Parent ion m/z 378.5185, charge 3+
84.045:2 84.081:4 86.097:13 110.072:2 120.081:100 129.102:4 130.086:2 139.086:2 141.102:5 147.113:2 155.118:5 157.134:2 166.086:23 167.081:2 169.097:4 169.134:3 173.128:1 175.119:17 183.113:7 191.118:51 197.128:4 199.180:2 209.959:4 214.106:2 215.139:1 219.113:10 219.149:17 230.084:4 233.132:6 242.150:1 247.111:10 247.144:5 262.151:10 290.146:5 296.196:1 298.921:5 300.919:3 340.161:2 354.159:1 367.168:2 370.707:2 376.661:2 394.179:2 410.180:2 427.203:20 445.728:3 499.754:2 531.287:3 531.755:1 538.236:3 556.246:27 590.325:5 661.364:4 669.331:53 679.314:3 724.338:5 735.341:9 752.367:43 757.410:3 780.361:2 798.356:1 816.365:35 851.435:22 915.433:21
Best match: AFVM(ox)LEHDR (0.99)
Modified residues: oxidation on M4 | Molecular formula: C49H76N14O15S | Calculated monoisotopic mass: 1132.5335 Da | Precursor mass error: +0.1 ppm | Matched intensity: 75% | Cleavages seen: 8 of 8 | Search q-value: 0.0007 | Source protein: YNCE-like beta-propeller domain-containing protein (NCAV_0415, A0A2K5APS5) | Taxon: Candidatus Nitrosocaldus | Neutral mass: 1132.534 Da | Peptide ends: one end was not made by the enzyme | Residues whose order the peaks leave open: none
Fragment annotation: 175.119 y1, 290.146 y2, 427.203 y3, 214.106 y3(2+), 556.246 y4, 669.331 y5, 816.365 y6, 915.433 y7, 531.755 y8(2+), 219.113 b2, 410.180 y3-NH3, 538.236 y4-H2O, 752.367 y6-CH4SO, 798.356 y6-H2O, 851.435 y7-CH4SO, 499.754 y8-CH4SO(2+), 191.118 a2, 219.149 FV-CO internal, 247.111 VM(ox) internal, 247.144 FV internal, 394.179 FVM(ox) internal, 84.045 immonium E-H2O, 86.097 immonium L/I, 110.072 immonium H, 120.081 immonium F

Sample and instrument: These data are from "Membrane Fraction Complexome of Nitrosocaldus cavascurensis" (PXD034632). The specimen is from Candidatus Nitrosocaldus cavascurensis. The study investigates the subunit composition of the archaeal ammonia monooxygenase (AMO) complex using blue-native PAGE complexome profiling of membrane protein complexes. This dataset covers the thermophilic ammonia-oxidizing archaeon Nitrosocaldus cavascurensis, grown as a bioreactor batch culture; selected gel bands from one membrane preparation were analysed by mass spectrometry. Experimental condition: material: cell membrane fraction; medium: freshwater medium with 1 mM ammonium chloride and 1 mM pyruvate; setting: bioreactor batch culture at 68 °C, pH 7.0; extract: n-dodecyl-beta-D-maltoside solubilized membrane proteins, blue-native PAGE gel bands. Proteins were proteolysed with trypsin. Data were collected on Q Exactive HF. Charge deconvolution was applied to those fragments whose charge was readable.